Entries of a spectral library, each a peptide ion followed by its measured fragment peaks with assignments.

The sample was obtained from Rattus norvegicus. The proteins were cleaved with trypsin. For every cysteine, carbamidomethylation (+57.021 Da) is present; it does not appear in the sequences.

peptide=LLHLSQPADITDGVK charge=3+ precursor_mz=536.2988
120.081:722, 129.102:749 y1-H2O,
130.086:421 y1-NH3, 136.076:273,
141.102:128, 143.118:318,
147.113:747 y1, 173.092:120,
175.119:117, 195.077:132,
201.124:306 internal-LS, 213.087:138,
231.098:132, 241.083:308,
251.151:389 internal-LH, 284.124:236 internal-PAD,
299.062:459, 303.203:356 y3,
310.175:492, 364.234:663 b3,
394.181:255, 394.211:338,
446.271:213, 457.246:236,
458.245:247 y9²⁺, 477.320:239 b4,
519.277:515 y5, 528.281:234,
616.334:276, 632.363:295 y6,
642.325:656, 674.399:306 b6-H2O,
692.406:624 b6, 747.386:1000 y7,
812.432:357, 818.429:264 y8,
858.471:235, 915.480:228 y9,
1576.578:328, 1576.844:411
Posterior probability: 0.99

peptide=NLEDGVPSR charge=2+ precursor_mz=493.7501
70.066:573 imm P, 72.081:590 imm V,
84.045:143 imm E-H2O, 84.081:294,
86.097:1000 imm L/I, 88.040:223 imm D,
102.055:244 imm E, 110.072:146,
120.081:450, 129.102:270,
175.119:139 y1, 183.113:253,
189.087:123, 200.140:832 a2,
228.134:260 b2, 359.204:257 y3,
394.103:378, 515.293:786 y5,
630.323:484 y6, 759.364:831 y7
Posterior probability: 0.99

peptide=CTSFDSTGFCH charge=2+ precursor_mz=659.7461
100.076:165, 110.072:499 imm H,
120.081:545 imm F, 125.071:221,
129.102:174, 133.043:558 a1,
143.081:227, 156.077:1000 y1,
161.038:174, 171.076:647,
172.043:144, 175.119:67,
189.069:539, 199.054:124,
199.684:251, 207.113:206,
216.080:73, 234.091:738 a2,
244.075:228 b2-H2O, 262.086:442 b2,
298.097:357 y2-H2O, 299.081:156,
313.097:80, 316.107:788 y2,
331.107:563 b3-H2O, 349.118:261 b3,
392.937:137, 392.963:101,
463.175:140 y3, 520.198:500 y4,
621.244:277 y5, 708.275:487 y6,
823.303:473 y7, 970.370:225 y8,
1057.402:358 y9
Posterior probability: 0.99

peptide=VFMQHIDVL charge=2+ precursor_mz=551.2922
86.097:521 imm L/I, 97.040:70,
104.053:54 imm M, 110.072:264 imm H,
120.081:1000 imm F, 129.102:18,
132.102:242 y1, 138.066:18,
187.108:88 internal-DV-CO, 215.103:41 internal-DV,
219.149:746 a2, 221.104:35,
223.155:96 internal-HI-CO, 231.170:72 y2,
247.144:236 b2, 248.115:20,
249.098:55, 251.122:19,
251.150:131 internal-HI, 260.107:47 internal-MQ,
266.125:40 internal-QH, 348.167:64,
362.182:33, 366.177:234 internal-HID,
379.154:66, 379.208:51 internal-QHI,
386.677:40, 395.050:25,
395.080:40, 397.165:360 internal-MQH,
437.251:35, 465.247:76 internal-HIDV,
476.227:46, 477.208:126,
482.255:63, 494.237:56 internal-QHID,
510.249:99 internal-MQHI, 516.238:85,
544.235:113 internal-FMQH, 576.278:29,
590.241:34, 593.304:35,
596.338:109 y5, 615.307:81 a5,
625.276:358, 629.324:42,
643.301:107 b5, 657.320:74,
696.349:71, 724.344:181,
756.388:46 b6, 772.345:222,
843.419:43 a7, 855.438:68 y7,
871.414:362 b7, 1002.504:36 y8
Posterior probability: 0.99